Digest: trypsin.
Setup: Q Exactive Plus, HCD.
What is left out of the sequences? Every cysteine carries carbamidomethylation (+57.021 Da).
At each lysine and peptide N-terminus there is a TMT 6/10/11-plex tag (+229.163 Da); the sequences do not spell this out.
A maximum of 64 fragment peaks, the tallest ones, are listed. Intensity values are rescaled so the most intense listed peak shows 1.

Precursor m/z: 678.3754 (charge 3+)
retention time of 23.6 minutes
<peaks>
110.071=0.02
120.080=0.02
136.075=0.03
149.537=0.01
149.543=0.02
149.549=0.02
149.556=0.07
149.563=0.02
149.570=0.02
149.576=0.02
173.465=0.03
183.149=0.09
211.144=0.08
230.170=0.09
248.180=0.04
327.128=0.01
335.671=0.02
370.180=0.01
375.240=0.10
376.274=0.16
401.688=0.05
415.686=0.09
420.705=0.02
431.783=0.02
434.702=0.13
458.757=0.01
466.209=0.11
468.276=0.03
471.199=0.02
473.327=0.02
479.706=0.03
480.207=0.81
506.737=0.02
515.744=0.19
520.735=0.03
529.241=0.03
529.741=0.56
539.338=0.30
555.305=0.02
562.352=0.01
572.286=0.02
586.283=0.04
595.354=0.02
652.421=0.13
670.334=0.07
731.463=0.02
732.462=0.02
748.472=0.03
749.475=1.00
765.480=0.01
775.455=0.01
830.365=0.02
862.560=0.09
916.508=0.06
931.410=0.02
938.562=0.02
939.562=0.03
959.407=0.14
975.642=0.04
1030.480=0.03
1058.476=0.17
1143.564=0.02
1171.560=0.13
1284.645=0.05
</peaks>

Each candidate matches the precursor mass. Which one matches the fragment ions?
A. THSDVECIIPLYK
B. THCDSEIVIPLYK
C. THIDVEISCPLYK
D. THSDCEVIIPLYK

The peptide is THSDCEVIIPLYK (D). The counts of b and y ions that match are 17 for A, 15 for B, 8 for C and 21 for D.

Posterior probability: 0.99
Fragment ions: 749.475 (y4) | 480.207 (b6(2+)) | 529.741 (b7(2+)) | 539.338 (y2) | 1058.476 (b7) | 376.274 (y1) | 959.407 (b6) | 1171.560 (b8) | 652.421 (y3) | 375.240 (y4(2+)) | 415.686 (b5(2+)) | 230.170 (cleaved tag) | 862.560 (y5) | 183.149 (internal IP-28) | 211.144 (internal IP) | 670.334 (b4) | 1284.645 (b9) | 586.283 (b8(2+)) | 975.642 (y6) | 1030.480 (a7) | 468.276 (b2) | 520.735 (b7-18(2+)) | 136.075 (imm. Y) | 335.671 (b4(2+)) | 110.071 (imm. H) | 931.410 (a6) | 1143.564 (a8) | 830.365 (b5) | 471.199 (b6-18(2+)) | 731.463 (y4-18) | 555.305 (b3) | 431.783 (y5(2+))